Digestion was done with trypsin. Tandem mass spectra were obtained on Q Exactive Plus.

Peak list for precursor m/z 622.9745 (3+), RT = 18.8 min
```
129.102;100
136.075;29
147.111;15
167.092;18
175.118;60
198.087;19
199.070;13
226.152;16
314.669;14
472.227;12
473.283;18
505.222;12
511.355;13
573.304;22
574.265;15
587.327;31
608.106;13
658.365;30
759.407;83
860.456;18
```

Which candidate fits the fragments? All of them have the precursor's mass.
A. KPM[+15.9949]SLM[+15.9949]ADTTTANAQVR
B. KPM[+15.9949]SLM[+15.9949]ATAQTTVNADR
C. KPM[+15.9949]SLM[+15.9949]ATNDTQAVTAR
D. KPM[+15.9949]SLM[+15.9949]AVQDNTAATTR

The answer is A, KPM[+15.9949]SLM[+15.9949]ADTTTANAQVR. Counting the matched b and y ions gives 8 for A, 3 for B, 3 for C and 3 for D.

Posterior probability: 0.99
Labelled peaks: 759.407 y7+; 175.118 y1+; 587.327 y5+; 658.365 y6+; 573.304 b5+; 860.456 y8+; 473.283 y4+; 226.152 b2+